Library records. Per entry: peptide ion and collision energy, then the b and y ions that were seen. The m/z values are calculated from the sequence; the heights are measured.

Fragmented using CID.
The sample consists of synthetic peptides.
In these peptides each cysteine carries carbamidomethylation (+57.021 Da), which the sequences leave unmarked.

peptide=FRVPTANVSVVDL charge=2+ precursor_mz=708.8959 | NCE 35
mass_to_charge=1285.690 | abundance=2 | label=b12
mass_to_charge=1269.716 | abundance=1 | label=y12
mass_to_charge=1170.663 | abundance=34 | label=b11
mass_to_charge=1113.615 | abundance=8 | label=y11
mass_to_charge=1071.595 | abundance=100 | label=b10
mass_to_charge=1014.547 | abundance=13 | label=y10
mass_to_charge=972.526 | abundance=22 | label=b9
mass_to_charge=917.494 | abundance=1 | label=y9
mass_to_charge=885.494 | abundance=55 | label=b8
mass_to_charge=816.446 | abundance=2 | label=y8
mass_to_charge=786.426 | abundance=14 | label=b7
mass_to_charge=745.409 | abundance=4 | label=y7
mass_to_charge=672.383 | abundance=12 | label=b6
mass_to_charge=643.349 | abundance=68 | label=b12(2+)
mass_to_charge=635.362 | abundance=3 | label=y12(2+)
mass_to_charge=631.366 | abundance=6 | label=y6
mass_to_charge=601.346 | abundance=7 | label=b5
mass_to_charge=585.835 | abundance=88 | label=b11(2+)
mass_to_charge=536.301 | abundance=82 | label=b10(2+)
mass_to_charge=532.298 | abundance=14 | label=y5
mass_to_charge=500.298 | abundance=2 | label=b4
mass_to_charge=486.767 | abundance=10 | label=b9(2+)
mass_to_charge=445.266 | abundance=4 | label=y4
mass_to_charge=443.251 | abundance=4 | label=b8(2+)
mass_to_charge=403.245 | abundance=13 | label=b3
mass_to_charge=393.716 | abundance=1 | label=b7(2+)
mass_to_charge=346.197 | abundance=21 | label=y3
mass_to_charge=304.177 | abundance=7 | label=b2
mass_to_charge=247.129 | abundance=12 | label=y2

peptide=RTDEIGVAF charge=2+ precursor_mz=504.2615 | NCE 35
mass_to_charge=842.437 | abundance=55 | label=b8
mass_to_charge=771.400 | abundance=100 | label=b7
mass_to_charge=750.367 | abundance=1 | label=y7
mass_to_charge=672.331 | abundance=4 | label=b6
mass_to_charge=635.340 | abundance=1 | label=y6
mass_to_charge=615.310 | abundance=10 | label=b5
mass_to_charge=421.722 | abundance=73 | label=b8(2+)
mass_to_charge=393.213 | abundance=7 | label=y4
mass_to_charge=386.203 | abundance=15 | label=b7(2+)
mass_to_charge=373.183 | abundance=2 | label=b3
mass_to_charge=336.192 | abundance=1 | label=y3
mass_to_charge=308.158 | abundance=1 | label=b5(2+)
mass_to_charge=258.156 | abundance=1 | label=b2
mass_to_charge=237.123 | abundance=52 | label=y2
mass_to_charge=166.086 | abundance=29 | label=y1

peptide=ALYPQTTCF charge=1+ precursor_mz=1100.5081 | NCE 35
mass_to_charge=1029.471 | abundance=1 | label=y8
mass_to_charge=935.429 | abundance=18 | label=b8
mass_to_charge=916.387 | abundance=30 | label=y7
mass_to_charge=775.398 | abundance=10 | label=b7
mass_to_charge=753.324 | abundance=100 | label=y6
mass_to_charge=674.351 | abundance=5 | label=b6
mass_to_charge=656.271 | abundance=3 | label=y5
mass_to_charge=573.303 | abundance=3 | label=b5
mass_to_charge=528.212 | abundance=2 | label=y4
mass_to_charge=445.245 | abundance=1 | label=b4
mass_to_charge=427.165 | abundance=1 | label=y3
mass_to_charge=348.192 | abundance=1 | label=b3
mass_to_charge=326.117 | abundance=1 | label=y2

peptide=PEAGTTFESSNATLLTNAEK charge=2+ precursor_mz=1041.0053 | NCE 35
mass_to_charge=1934.898 | abundance=2 | label=b19
mass_to_charge=1854.908 | abundance=4 | label=y18
mass_to_charge=1805.855 | abundance=3 | label=b18
mass_to_charge=1783.871 | abundance=19 | label=y17
mass_to_charge=1734.818 | abundance=3 | label=b17
mass_to_charge=1726.849 | abundance=6 | label=y16
mass_to_charge=1625.802 | abundance=32 | label=y15
mass_to_charge=1620.775 | abundance=9 | label=b16
mass_to_charge=1524.754 | abundance=51 | label=y14
mass_to_charge=1519.728 | abundance=17 | label=b15
mass_to_charge=1406.643 | abundance=15 | label=b14
mass_to_charge=1377.686 | abundance=69 | label=y13
mass_to_charge=1293.559 | abundance=10 | label=b13
mass_to_charge=1248.643 | abundance=100 | label=y12
mass_to_charge=1192.512 | abundance=17 | label=b12
mass_to_charge=1161.611 | abundance=44 | label=y11
mass_to_charge=1121.475 | abundance=8 | label=b11
mass_to_charge=1074.579 | abundance=27 | label=y10
mass_to_charge=992.479 | abundance=5 | label=y19(2+)
mass_to_charge=960.536 | abundance=30 | label=y9
mass_to_charge=920.400 | abundance=12 | label=b9
mass_to_charge=889.499 | abundance=40 | label=y8
mass_to_charge=833.368 | abundance=29 | label=b8
mass_to_charge=813.404 | abundance=2 | label=y15(2+)
mass_to_charge=788.451 | abundance=38 | label=y7
mass_to_charge=704.325 | abundance=7 | label=b7
mass_to_charge=689.346 | abundance=1 | label=y13(2+)
mass_to_charge=675.367 | abundance=55 | label=y6
mass_to_charge=581.309 | abundance=3 | label=y11(2+)
mass_to_charge=562.283 | abundance=51 | label=y5
mass_to_charge=557.257 | abundance=5 | label=b6
mass_to_charge=461.235 | abundance=16 | label=y4
mass_to_charge=456.209 | abundance=4 | label=b5
mass_to_charge=355.161 | abundance=2 | label=b4
mass_to_charge=347.193 | abundance=6 | label=y3
mass_to_charge=298.140 | abundance=5 | label=b3

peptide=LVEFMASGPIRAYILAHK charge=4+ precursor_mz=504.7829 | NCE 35
mass_to_charge=1272.677 | abundance=1 | label=b12
mass_to_charge=1238.737 | abundance=1 | label=y11
mass_to_charge=1181.715 | abundance=1 | label=y10
mass_to_charge=1084.663 | abundance=1 | label=y9
mass_to_charge=1045.539 | abundance=1 | label=b10
mass_to_charge=952.017 | abundance=1 | label=y17(2+)
mass_to_charge=935.506 | abundance=1 | label=b17(2+)
mass_to_charge=932.455 | abundance=1 | label=b9
mass_to_charge=902.482 | abundance=1 | label=y16(2+)
mass_to_charge=837.961 | abundance=2 | label=y15(2+)
mass_to_charge=835.402 | abundance=1 | label=b8
mass_to_charge=831.458 | abundance=1 | label=b15(2+)
mass_to_charge=815.477 | abundance=1 | label=y7
mass_to_charge=778.380 | abundance=1 | label=b7
mass_to_charge=774.916 | abundance=1 | label=b14(2+)
mass_to_charge=764.427 | abundance=9 | label=y14(2+)
mass_to_charge=744.440 | abundance=1 | label=y6
mass_to_charge=718.374 | abundance=2 | label=b13(2+)
mass_to_charge=698.907 | abundance=19 | label=y13(2+)
mass_to_charge=691.348 | abundance=4 | label=b6
mass_to_charge=663.388 | abundance=31 | label=y12(2+)
mass_to_charge=636.842 | abundance=2 | label=b12(2+)
mass_to_charge=635.013 | abundance=13 | label=y17(3+)
mass_to_charge=624.006 | abundance=2 | label=b17(3+)
mass_to_charge=620.311 | abundance=23 | label=b5
mass_to_charge=601.991 | abundance=100 | label=y16(3+)
mass_to_charge=601.324 | abundance=3 | label=b11(2+)
mass_to_charge=591.361 | abundance=11 | label=y10(2+)
mass_to_charge=581.377 | abundance=2 | label=y5
mass_to_charge=542.835 | abundance=2 | label=y9(2+)
mass_to_charge=489.271 | abundance=26 | label=b4
mass_to_charge=486.293 | abundance=15 | label=y8(2+)
mass_to_charge=468.293 | abundance=4 | label=y4
mass_to_charge=466.273 | abundance=9 | label=y13(3+)
mass_to_charge=442.594 | abundance=14 | label=y12(3+)
mass_to_charge=413.584 | abundance=6 | label=y11(3+)
mass_to_charge=408.242 | abundance=2 | label=y7(2+)
mass_to_charge=394.577 | abundance=5 | label=y10(3+)
mass_to_charge=362.226 | abundance=1 | label=y9(3+)
mass_to_charge=355.209 | abundance=2 | label=y3
mass_to_charge=342.202 | abundance=3 | label=b3
mass_to_charge=324.531 | abundance=1 | label=y8(3+)
mass_to_charge=291.192 | abundance=1 | label=y5(2+)
mass_to_charge=284.172 | abundance=1 | label=y2
mass_to_charge=234.650 | abundance=1 | label=y4(2+)
mass_to_charge=213.160 | abundance=15 | label=b2
mass_to_charge=194.464 | abundance=1 | label=y5(3+)
mass_to_charge=178.108 | abundance=1 | label=y3(2+)
mass_to_charge=147.113 | abundance=1 | label=y1

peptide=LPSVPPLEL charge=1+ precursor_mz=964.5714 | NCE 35
mass_to_charge=851.487 | abundance=3 | label=y8
mass_to_charge=833.477 | abundance=13 | label=b8
mass_to_charge=754.435 | abundance=1 | label=y7
mass_to_charge=704.434 | abundance=4 | label=b7
mass_to_charge=667.403 | abundance=6 | label=y6
mass_to_charge=591.350 | abundance=1 | label=b6
mass_to_charge=568.334 | abundance=100 | label=y5
mass_to_charge=494.297 | abundance=1 | label=b5
mass_to_charge=471.281 | abundance=3 | label=y4
mass_to_charge=397.245 | abundance=1 | label=b4
mass_to_charge=374.229 | abundance=1 | label=y3
mass_to_charge=298.176 | abundance=1 | label=b3

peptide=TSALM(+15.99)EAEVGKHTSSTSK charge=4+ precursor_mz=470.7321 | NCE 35
mass_to_charge=1133.551 | abundance=1 | label=b11
mass_to_charge=1031.548 | abundance=1 | label=y10
mass_to_charge=1005.456 | abundance=1 | label=b10
mass_to_charge=948.434 | abundance=1 | label=b9
mass_to_charge=932.480 | abundance=1 | label=y9
mass_to_charge=875.458 | abundance=1 | label=y8
mass_to_charge=867.404 | abundance=1 | label=b17(2+)
mass_to_charge=849.366 | abundance=1 | label=b8
mass_to_charge=846.417 | abundance=1 | label=y16(2+)
mass_to_charge=773.364 | abundance=1 | label=b15(2+)
mass_to_charge=754.357 | abundance=5 | label=y14(2+)
mass_to_charge=747.363 | abundance=1 | label=y7
mass_to_charge=720.323 | abundance=1 | label=b7
mass_to_charge=686.332 | abundance=1 | label=b13(2+)
mass_to_charge=680.839 | abundance=4 | label=y13(2+)
mass_to_charge=649.286 | abundance=4 | label=b6
mass_to_charge=635.808 | abundance=1 | label=b12(2+)
mass_to_charge=616.318 | abundance=2 | label=y12(2+)
mass_to_charge=610.304 | abundance=1 | label=y6
mass_to_charge=593.625 | abundance=24 | label=y17(3+)
mass_to_charge=580.799 | abundance=6 | label=y11(2+)
mass_to_charge=578.605 | abundance=1 | label=b17(3+)
mass_to_charge=567.279 | abundance=1 | label=b11(2+)
mass_to_charge=564.614 | abundance=100 | label=y16(3+)
mass_to_charge=549.595 | abundance=1 | label=b16(3+)
mass_to_charge=540.935 | abundance=21 | label=y15(3+)
mass_to_charge=520.244 | abundance=2 | label=b5
mass_to_charge=516.278 | abundance=6 | label=y10(2+)
mass_to_charge=509.257 | abundance=1 | label=y5
mass_to_charge=503.240 | abundance=7 | label=y14(3+)
mass_to_charge=466.743 | abundance=1 | label=y9(2+)
mass_to_charge=457.891 | abundance=2 | label=b13(3+)
mass_to_charge=438.233 | abundance=2 | label=y8(2+)
mass_to_charge=424.208 | abundance=5 | label=b12(3+)
mass_to_charge=422.225 | abundance=2 | label=y4
mass_to_charge=411.214 | abundance=5 | label=y12(3+)
mass_to_charge=374.185 | abundance=1 | label=y7(2+)
mass_to_charge=373.208 | abundance=1 | label=b4
mass_to_charge=344.521 | abundance=1 | label=y10(3+)
mass_to_charge=335.193 | abundance=1 | label=y3
mass_to_charge=305.656 | abundance=1 | label=y6(2+)
mass_to_charge=292.491 | abundance=1 | label=y8(3+)
mass_to_charge=260.124 | abundance=1 | label=b3
mass_to_charge=255.132 | abundance=1 | label=y5(2+)
mass_to_charge=234.145 | abundance=1 | label=y2
mass_to_charge=189.087 | abundance=6 | label=b2
mass_to_charge=168.100 | abundance=1 | label=y3(2+)
mass_to_charge=147.113 | abundance=1 | label=y1

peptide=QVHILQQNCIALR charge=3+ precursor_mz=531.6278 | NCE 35
mass_to_charge=1002.515 | abundance=1 | label=y8
mass_to_charge=961.521 | abundance=3 | label=b8
mass_to_charge=874.456 | abundance=19 | label=y7
mass_to_charge=847.478 | abundance=9 | label=b7
mass_to_charge=746.398 | abundance=38 | label=y6
mass_to_charge=719.420 | abundance=22 | label=b6
mass_to_charge=709.882 | abundance=23 | label=b12(2+)
mass_to_charge=683.375 | abundance=22 | label=y11(2+)
mass_to_charge=653.340 | abundance=24 | label=b11(2+)
mass_to_charge=632.355 | abundance=62 | label=y5
mass_to_charge=617.822 | abundance=30 | label=b10(2+)
mass_to_charge=591.361 | abundance=23 | label=b5
mass_to_charge=561.280 | abundance=67 | label=b9(2+)
mass_to_charge=558.303 | abundance=15 | label=y9(2+)
mass_to_charge=501.761 | abundance=27 | label=y8(2+)
mass_to_charge=481.264 | abundance=41 | label=b8(2+)
mass_to_charge=478.277 | abundance=14 | label=b4
mass_to_charge=472.324 | abundance=100 | label=y4
mass_to_charge=437.732 | abundance=43 | label=y7(2+)
mass_to_charge=424.243 | abundance=36 | label=b7(2+)
mass_to_charge=373.703 | abundance=14 | label=y6(2+)
mass_to_charge=365.193 | abundance=9 | label=b3
mass_to_charge=360.214 | abundance=34 | label=b6(2+)
mass_to_charge=359.240 | abundance=67 | label=y3
mass_to_charge=316.681 | abundance=14 | label=y5(2+)
mass_to_charge=296.184 | abundance=3 | label=b5(2+)
mass_to_charge=288.203 | abundance=28 | label=y2
mass_to_charge=239.642 | abundance=6 | label=b4(2+)
mass_to_charge=228.134 | abundance=4 | label=b2
mass_to_charge=183.100 | abundance=4 | label=b3(2+)
mass_to_charge=180.124 | abundance=2 | label=y3(2+)
mass_to_charge=175.119 | abundance=18 | label=y1

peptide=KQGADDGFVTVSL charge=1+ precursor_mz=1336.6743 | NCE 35
mass_to_charge=1208.579 | abundance=4 | label=y12
mass_to_charge=1205.580 | abundance=23 | label=b12
mass_to_charge=1118.548 | abundance=100 | label=b11
mass_to_charge=1080.521 | abundance=2 | label=y11
mass_to_charge=1023.499 | abundance=1 | label=y10
mass_to_charge=1019.479 | abundance=19 | label=b10
mass_to_charge=952.462 | abundance=1 | label=y9
mass_to_charge=918.432 | abundance=41 | label=b9
mass_to_charge=837.435 | abundance=1 | label=y8
mass_to_charge=819.363 | abundance=13 | label=b8
mass_to_charge=722.408 | abundance=1 | label=y7
mass_to_charge=672.295 | abundance=2 | label=b7
mass_to_charge=665.387 | abundance=1 | label=y6
mass_to_charge=615.273 | abundance=22 | label=b6
mass_to_charge=518.318 | abundance=1 | label=y5
mass_to_charge=500.246 | abundance=8 | label=b5
mass_to_charge=419.250 | abundance=1 | label=y4
mass_to_charge=385.219 | abundance=1 | label=b4